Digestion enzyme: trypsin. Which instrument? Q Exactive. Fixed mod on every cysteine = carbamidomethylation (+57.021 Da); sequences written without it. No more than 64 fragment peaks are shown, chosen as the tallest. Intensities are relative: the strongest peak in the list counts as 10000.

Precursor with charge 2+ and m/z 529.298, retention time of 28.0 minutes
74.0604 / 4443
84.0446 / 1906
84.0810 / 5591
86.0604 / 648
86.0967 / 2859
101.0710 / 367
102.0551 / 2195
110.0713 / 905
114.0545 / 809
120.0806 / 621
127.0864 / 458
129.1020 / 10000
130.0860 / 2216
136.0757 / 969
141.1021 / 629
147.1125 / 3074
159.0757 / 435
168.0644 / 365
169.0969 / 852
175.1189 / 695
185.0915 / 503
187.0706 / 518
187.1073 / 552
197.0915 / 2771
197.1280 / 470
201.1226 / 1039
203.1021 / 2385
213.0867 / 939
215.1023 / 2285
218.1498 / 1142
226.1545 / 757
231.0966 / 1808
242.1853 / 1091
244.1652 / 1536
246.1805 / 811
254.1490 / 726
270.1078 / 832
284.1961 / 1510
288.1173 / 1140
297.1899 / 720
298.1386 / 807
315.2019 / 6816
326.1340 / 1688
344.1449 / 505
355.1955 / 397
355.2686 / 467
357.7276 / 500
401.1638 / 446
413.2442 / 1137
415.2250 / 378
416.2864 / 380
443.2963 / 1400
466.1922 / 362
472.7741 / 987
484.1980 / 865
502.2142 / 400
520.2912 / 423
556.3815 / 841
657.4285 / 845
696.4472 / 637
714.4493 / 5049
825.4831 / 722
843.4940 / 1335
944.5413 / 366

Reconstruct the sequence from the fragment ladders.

The precursor at m/z 529.298 with charge 2+ has a neutral mass of 1056.581 Da.

Series: y; read from: C-terminus; start: water plus a proton (19.018):
y1 147.1125: +128.0947 = K
y2 218.1498: +71.0373 = A
y3 315.2019: +97.0521 = P
y4 443.2963: +128.0944 = K
y5 556.3815: +113.0852 = L/I
y6 657.4285: +101.0470 = T
y7 714.4493: +57.0208 = G
y8 843.4940: +129.0447 = E
y9 944.5413: +101.0473 = T
Between the last y ion and the whole peptide (MH+): 113.05 = A with the terminal +42.01

From the N-terminus, the b series, with one proton (1.007) as its origin:
b1 114.0545: +113.0472 = A with the terminal +42.01
b2 215.1023: +101.0478 = T
b3 344.1449: +129.0426 = E
b4 401.1638: +57.0189 = G
b5 502.2142: +101.0504 = T

So the match is [Acetyl]-ATEGTLKPAK, and its mass works out to 1056.582 Da. The mass differences alone cannot distinguish L from I.

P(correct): 0.99
Explained peaks:
- 74.0604: imm T
- 84.0446: imm E-H2O
- 84.0810: imm K-NH3
- 86.0604: a1
- 86.0967: imm L/I
- 102.0551: imm E
- 114.0545: b1
- 129.1020: y1-H2O
- 130.0860: y1-NH3
- 141.1021: PA-CO internal
- 147.1125: y1
- 159.0757: GT internal
- 169.0969: PA internal
- 187.0706: EG internal
- 187.1073: a2
- 197.0915: b2-H2O
- 201.1226: y2-NH3
- 203.1021: TE-CO internal
- 213.0867: TE-H2O internal
- 215.1023: b2
- 218.1498: y2
- 226.1545: KP internal
- 231.0966: TE internal
- 242.1853: LK internal
- 270.1078: TEG-H2O internal
- 288.1173: TEG internal
- 297.1899: y3-H2O
- 315.2019: y3
- 326.1340: b3-H2O
- 344.1449: b3
- 357.7276: y7++
- 401.1638: b4
- 413.2442: y8-H2O++
- 443.2963: y4
- 472.7741: y9++
- 484.1980: b5-H2O
- 502.2142: b5
- 520.2912: prec-H2O++
- 556.3815: y5
- 657.4285: y6
- 714.4493: y7
- 825.4831: y8-H2O
- 843.4940: y8
- 944.5413: y9